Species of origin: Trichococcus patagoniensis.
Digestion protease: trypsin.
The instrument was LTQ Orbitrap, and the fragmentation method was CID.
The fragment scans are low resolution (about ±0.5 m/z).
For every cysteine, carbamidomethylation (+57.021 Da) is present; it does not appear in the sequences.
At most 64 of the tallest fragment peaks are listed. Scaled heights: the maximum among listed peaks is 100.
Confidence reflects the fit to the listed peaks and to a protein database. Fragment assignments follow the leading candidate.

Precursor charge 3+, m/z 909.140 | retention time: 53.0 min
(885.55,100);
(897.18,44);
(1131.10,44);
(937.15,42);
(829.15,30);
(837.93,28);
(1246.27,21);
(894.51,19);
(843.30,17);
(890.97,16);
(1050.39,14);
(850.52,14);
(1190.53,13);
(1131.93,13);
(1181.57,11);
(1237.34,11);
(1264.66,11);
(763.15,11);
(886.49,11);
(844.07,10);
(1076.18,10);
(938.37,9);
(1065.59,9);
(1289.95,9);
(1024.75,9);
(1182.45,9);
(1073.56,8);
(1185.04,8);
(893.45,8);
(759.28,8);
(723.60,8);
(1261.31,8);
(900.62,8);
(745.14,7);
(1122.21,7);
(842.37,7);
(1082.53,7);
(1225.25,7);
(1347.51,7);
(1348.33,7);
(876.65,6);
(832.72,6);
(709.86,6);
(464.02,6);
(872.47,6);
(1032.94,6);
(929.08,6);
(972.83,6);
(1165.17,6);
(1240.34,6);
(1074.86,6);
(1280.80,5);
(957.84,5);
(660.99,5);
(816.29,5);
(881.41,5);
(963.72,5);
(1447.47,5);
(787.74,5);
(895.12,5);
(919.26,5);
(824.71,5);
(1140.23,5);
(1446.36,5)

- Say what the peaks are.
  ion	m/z
y4	464.02
y6 +WL	763.15
y7 +S	850.52
y8 +S	937.15
y9 +I	1050.39
y19 2+	1032.94
y20 2+ +V	1082.53
y23 2+ +TAL	1225.25
b14 2+	759.28
b15 2+ +G	787.74
b20 2+	1074.86
b21 2+ +L	1131.10
b23 2+ +TE	1246.27
b24 2+ +S	1289.95
y6-H2O	745.14
y8-H2O	919.26
y11-H2O	1190.53
y20-H2O 2+	1073.56
b8-H2O or b16-H2O 2+	829.15

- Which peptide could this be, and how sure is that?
  IYTALVEGEIKNDAGTISSWLTESK (secure)

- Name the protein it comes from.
  Pseudouridine synthase (C8U37_12715, A0A2T5I9Y5), residues 191 to 215.

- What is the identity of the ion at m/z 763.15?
  The ion y6 gives the peak at m/z 763.15; it corresponds to the last 6 residues (WLTESK), charge 1+.

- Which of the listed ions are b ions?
  b14, b15, b20, b21, b23 and b24.

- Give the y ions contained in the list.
  y4, y6, y7, y8, y9, y19, y20 and y23.